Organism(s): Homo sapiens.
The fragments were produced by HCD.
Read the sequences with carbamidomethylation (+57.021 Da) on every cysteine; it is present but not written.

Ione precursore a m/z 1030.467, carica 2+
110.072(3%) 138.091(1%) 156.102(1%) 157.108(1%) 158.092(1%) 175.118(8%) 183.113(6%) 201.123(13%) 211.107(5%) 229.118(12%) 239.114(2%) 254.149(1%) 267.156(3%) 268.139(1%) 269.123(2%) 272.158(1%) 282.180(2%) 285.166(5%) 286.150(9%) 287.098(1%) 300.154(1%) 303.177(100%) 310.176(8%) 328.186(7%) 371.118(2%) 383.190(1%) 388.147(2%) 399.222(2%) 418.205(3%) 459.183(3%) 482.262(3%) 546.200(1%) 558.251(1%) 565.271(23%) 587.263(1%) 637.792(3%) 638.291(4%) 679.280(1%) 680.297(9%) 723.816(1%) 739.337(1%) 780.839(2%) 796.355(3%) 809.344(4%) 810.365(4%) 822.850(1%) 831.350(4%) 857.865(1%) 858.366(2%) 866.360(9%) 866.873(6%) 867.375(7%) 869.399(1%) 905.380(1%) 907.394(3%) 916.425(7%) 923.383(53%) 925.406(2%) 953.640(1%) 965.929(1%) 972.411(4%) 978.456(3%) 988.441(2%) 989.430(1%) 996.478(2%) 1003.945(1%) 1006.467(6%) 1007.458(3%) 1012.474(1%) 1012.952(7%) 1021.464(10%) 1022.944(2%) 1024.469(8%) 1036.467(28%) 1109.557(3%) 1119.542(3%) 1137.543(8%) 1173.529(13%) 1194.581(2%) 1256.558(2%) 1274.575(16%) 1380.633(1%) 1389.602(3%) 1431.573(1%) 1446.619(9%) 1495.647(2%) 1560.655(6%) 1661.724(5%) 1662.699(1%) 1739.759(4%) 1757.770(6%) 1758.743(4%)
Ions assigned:
  175.12 y1
  303.18 y2
  418.21 y3
  565.27 y4
  680.30 y5
  809.34 y6
  866.36 y7
  923.38 y8
  1036.47 y9
  1173.53 y10
  587.26 y10^2+
  1274.58 y11
  637.79 y11^2+
  1389.60 y12
  1446.62 y13
  723.82 y13^2+
  1560.66 y14
  780.84 y14^2+
  1661.72 y15
  831.35 y15^2+
  866.87 y16^2+
  916.43 y17^2+
  229.12 b2
  328.19 b3
  399.22 b4
  1024.47 b10
  1137.54 b11
  1194.58 b12
  1380.63 b14
  1495.65 b15
  1757.77 b17
  157.11 y1-18
  158.09 y1-17
  285.17 y2-18
  286.15 y2-17
  905.38 y8-18
  1256.56 y11-18
  822.85 y15-17^2+
  857.87 y16-18^2+
  858.37 y16-17^2+
  907.39 y17-18^2+
  211.11 b2-18
  310.18 b3-18
  482.26 b5-18
  869.40 b9-18
  1006.47 b10-18
  1119.54 b11-18
  739.34 b15-18^2+
  1739.76 b17-18
  201.12 a2
  996.48 a10
  1109.56 a11
  1021.46 precursor-18^2+
  239.11 internal TH
  254.15 internal VAT-18
  272.16 internal VAT
  287.10 internal NGD
  388.15 internal TNGD
  110.07 imm(H)
  638.29 y11^2+ M+1
  867.38 y16^2+ M+1
Possible peptides: {"EVVATNGDTHLGGEDFDQR": 0.99}
Molecular formula: C85H130N26O34
Calculated monoisotopic mass: 2058.9243 Da
Bonds covered: 17 of 18
Protein match: Endoplasmic reticulum chaperone BiP (HSPA5, P11021)
Protein's organism: Homo sapiens
Order not shown by the fragments: E1-V2